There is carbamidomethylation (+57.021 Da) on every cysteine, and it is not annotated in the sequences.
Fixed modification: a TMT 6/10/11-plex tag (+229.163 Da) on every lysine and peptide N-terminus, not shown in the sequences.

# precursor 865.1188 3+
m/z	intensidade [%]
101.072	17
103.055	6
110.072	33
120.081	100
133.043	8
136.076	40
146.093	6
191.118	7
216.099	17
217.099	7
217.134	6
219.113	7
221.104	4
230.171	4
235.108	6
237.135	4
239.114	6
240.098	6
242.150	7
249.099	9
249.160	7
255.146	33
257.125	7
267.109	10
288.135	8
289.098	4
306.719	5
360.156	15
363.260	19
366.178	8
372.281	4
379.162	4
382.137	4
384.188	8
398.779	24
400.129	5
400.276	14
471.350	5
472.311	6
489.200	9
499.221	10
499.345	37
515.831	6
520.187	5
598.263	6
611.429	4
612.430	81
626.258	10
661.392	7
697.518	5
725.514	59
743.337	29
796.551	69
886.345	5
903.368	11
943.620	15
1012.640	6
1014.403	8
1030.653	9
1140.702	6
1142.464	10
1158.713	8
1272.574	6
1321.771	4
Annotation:
255.146	y(2) +HV
384.188	y(3) +E
499.221	y(4) +D
743.337	y(6) +PF
903.368	y(7) +C
1272.574	y(10) +LQQ
400.276	b(2) +GL
499.345	b(3) +V
612.430	b(4) +L
725.514	b(5) +I
796.551	b(6) +A
943.620	b(7) +F
1030.653	b(8) +S
1158.713	b(9) +Q
1321.771	b(10) +Y
237.135	y(2)-H2O
366.178	y(3)-H2O
1014.403	y(8)-NH3
1142.464	y(9)-NH3
1012.640	b(8)-H2O
1140.702	b(9)-H2O
372.281	a(2)
471.350	a(3)
697.518	a(5)
191.118	internal AF-CO
216.099	internal SQ
217.099	internal FS-H2O
219.113	internal AF
235.108	internal FS
239.114	internal EH-CO
242.150	internal LQ
249.099	internal EH-H2O
257.125	internal QQ
267.109	internal EH
289.098	internal QC
360.156	internal PFD
379.162	internal SQY
382.137	internal DEH
489.200	internal PFDE
520.187	internal CPFD
626.258	internal PFDEH
101.072	Q immonium
110.072	H immonium
120.081	F immonium
133.043	C(cam) immonium
136.076	Y immonium
230.171	cleaved tag
Sequence: GLVLIAFSQYLQQCPFDEHV
Conf.: 0.99
Molecular formula: C117[13C]4H182N27[15N]O33S
Calculated mass: 2592.3249 Da
Precursor mass error: +3.7 ppm
Explained intensity: 86%
Cleavages seen: 14 of 19
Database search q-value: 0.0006
Source protein: Albumin (ALB, P02769)
Residues: 45-64
Termini: one end was not made by the enzyme
Order not fixed by the main ion series: G1-L2, L11-Q13, P15-F16, H19-V20

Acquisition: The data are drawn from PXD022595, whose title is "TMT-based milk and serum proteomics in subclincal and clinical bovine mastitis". Material from Bos taurus was analysed. Sample conditions: material: serum. Protease used: trypsin. Instrument: Q Exactive.